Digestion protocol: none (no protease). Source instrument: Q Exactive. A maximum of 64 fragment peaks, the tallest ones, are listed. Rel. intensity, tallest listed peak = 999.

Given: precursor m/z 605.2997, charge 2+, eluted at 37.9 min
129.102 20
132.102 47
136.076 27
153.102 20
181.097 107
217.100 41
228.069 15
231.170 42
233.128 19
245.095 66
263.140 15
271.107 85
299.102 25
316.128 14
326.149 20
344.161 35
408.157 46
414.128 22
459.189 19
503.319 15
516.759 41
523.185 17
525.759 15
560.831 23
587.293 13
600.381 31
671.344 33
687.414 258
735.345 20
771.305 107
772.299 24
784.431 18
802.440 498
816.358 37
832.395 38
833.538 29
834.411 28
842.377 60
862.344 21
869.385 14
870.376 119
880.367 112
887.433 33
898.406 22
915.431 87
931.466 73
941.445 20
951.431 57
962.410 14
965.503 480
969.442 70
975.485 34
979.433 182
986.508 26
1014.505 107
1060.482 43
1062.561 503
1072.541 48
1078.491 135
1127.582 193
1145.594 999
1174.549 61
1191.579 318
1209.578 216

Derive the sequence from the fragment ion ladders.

Charge 2+ and m/z 605.2997 put the neutral mass of the precursor at 1208.585 Da.

In the y series, reading runs from the C-terminus and begins at water plus a proton (19.018):
y1 132.102: +113.084 = L/I
y2 231.170: +99.068 = V
y ion 600.381: +369.211 = residues left unassigned
y ion 687.414: +87.033 = S
y ion 802.440: +115.026 = D
y ion 965.503: +163.063 = Y
y ion 1062.561: +97.058 = P
Last y ion to whole peptide (MH+): 147.03 = M(+15.99)

Here is the b series, read from the N-terminus and starting from a proton (1.007):
b2 245.095: +244.088 = a gap that may be D + E, or M(+15.99) + P (this step gives no order)
b3 408.157: +163.062 = Y
b4 523.185: +115.028 = D
b ion 880.367: +357.182 = residues left unassigned
b ion 979.433: +99.066 = V
b ion 1078.491: +99.058 = V
Last b ion to whole peptide (MH+, less water): 113.09 = L/I

Joining the ladders at b 880.367 and y 600.381: 270.15 = a gap that may be N + R (this step gives no order)

What the steps support is M[Oxidation]PYDS<gap 270.15>VVL; they leave the rest open. Read L as L or I.

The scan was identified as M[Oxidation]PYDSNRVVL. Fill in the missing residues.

270.15 Da is NR, whose residues add up to 270.144.
Calculated mass 1208.586 Da; observed 1208.585 Da.

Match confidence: 99%
Assigned peaks: 132.102 (y1), 136.076 (Imm-Y), 181.097 (b2-CH4SO), 217.100 (a2), 231.170 (y2), 245.095 (b2), 344.161 (b3-CH4SO), 408.157 (b3), 459.189 (b4-CH4SO), 523.185 (b4), 600.381 (y5), 687.414 (y6), 784.431 (y7-H2O), 802.440 (y7), 816.358 (b7-CH4SO), 862.344 (b7-H2O), 880.367 (b7), 915.431 (b8-CH4SO), 951.431 (a8), 962.410 (b8-NH3), 965.503 (y8), 979.433 (b8), 1014.505 (b9-CH4SO), 1060.482 (b9-H2O), 1062.561 (y9), 1078.491 (b9)